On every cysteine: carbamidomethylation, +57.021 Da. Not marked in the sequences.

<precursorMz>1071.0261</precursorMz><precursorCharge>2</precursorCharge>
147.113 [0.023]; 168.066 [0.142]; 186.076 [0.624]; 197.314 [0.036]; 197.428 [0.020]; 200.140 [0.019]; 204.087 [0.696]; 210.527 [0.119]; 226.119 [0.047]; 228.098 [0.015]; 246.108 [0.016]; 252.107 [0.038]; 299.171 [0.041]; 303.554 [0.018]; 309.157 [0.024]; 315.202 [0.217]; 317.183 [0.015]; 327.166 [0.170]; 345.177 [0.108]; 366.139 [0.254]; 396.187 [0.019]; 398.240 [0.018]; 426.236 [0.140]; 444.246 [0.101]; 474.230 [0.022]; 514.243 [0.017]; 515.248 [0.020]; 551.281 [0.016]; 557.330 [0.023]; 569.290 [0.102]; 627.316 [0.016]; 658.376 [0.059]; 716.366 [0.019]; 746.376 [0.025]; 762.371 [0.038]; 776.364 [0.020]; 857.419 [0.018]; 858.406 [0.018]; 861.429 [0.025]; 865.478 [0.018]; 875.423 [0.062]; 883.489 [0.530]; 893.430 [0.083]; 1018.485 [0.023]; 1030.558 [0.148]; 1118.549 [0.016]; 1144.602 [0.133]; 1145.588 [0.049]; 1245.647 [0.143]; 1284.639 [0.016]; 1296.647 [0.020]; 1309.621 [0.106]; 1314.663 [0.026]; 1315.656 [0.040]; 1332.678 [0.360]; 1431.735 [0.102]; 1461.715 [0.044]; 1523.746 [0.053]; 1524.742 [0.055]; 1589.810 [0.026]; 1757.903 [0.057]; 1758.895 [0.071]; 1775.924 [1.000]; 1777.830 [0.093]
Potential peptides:
#1 VSGTVSTNFPQTIEPAK with O-linked sugar of composition HexNAc1Hex1 (+365.132 Da); the site is not settled (90%)
Neutral mass: 2140.038 Da
Matched peaks: y1 147.11 | HexNAc-2H2O 168.07 | HexNAc-H2O 186.08 | y2-18 200.14 | HexNAc 204.09 | b3-18 226.12 | int. SGT-18 228.10 | int. SGT 246.11 | y3 315.20 | a4 317.18 | b4-18 327.17 | b4 345.18 | HexHexNAc 366.14 | b5-18 426.24 | b5 444.25 | y5 557.33 | int. PQTIE 569.29 | y6 658.38 | b8 746.38 | y8-18 865.48 | b9-18 875.42 | y8 883.49 | b9 893.43 | y9 1030.56 | b11 1118.55 | y10 1144.60 | y11 1245.65 | b13-18 1314.66 | b13-17 1315.66 | b13 1332.68 | y13 1431.74 | b14 1461.72 | y15 1589.81 | Y0 1775.92

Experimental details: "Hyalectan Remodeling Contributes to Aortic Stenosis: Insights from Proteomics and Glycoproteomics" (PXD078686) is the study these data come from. The sample under study is from Homo sapiens. Recorded for this sample: material: aortic valve leaflet; extract: 4 M guanidine hydrochloride extract (core matrisome), deglycosylated. Digestion of the proteins employed trypsin. Instrument: Q Exactive HF, HCD.